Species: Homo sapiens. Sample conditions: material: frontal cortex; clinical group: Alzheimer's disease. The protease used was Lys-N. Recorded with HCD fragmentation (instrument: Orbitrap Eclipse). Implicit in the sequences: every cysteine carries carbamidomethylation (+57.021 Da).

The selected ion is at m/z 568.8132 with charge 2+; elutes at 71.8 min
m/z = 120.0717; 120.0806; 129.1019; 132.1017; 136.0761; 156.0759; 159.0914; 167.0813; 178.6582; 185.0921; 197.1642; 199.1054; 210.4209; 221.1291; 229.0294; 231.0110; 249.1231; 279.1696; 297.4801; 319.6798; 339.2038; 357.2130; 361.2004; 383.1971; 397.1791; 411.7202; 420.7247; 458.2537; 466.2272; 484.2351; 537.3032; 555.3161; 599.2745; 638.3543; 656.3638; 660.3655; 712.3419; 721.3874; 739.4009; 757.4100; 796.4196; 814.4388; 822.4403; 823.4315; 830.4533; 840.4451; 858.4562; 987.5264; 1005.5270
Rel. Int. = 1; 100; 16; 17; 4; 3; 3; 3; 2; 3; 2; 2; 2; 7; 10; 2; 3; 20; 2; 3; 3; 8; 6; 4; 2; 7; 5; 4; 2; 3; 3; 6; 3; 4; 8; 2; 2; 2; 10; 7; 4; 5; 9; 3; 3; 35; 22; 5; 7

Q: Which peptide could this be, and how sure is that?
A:
* KLDPTTTTFL - 0.99

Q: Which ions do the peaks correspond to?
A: imm(F) = 120.0806 | y1 = 132.1017 | internal-TF-CO = 221.1291 | internal-TF = 249.1231 | y2 = 279.1696 | b6-H2O++ = 319.6798 | b3-H2O = 339.2038 | b3 = 357.2130 | b8-H2O++ = 420.7247 | b5-H2O = 537.3032 | b5 = 555.3161 | b6-H2O = 638.3543 | b6 = 656.3638 | b7-H2O = 739.4009 | b7 = 757.4100 | b8-H2O = 840.4451 | b8 = 858.4562 | b9 = 1005.5270

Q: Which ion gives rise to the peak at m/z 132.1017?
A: At m/z 132.1017 the ion is y1, which denotes the last residue (L), charge 1+.

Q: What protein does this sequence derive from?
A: Protein NDRG4 (NDRG4, Q9ULP0), residues 249 to 258.

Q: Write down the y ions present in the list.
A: y1 and y2.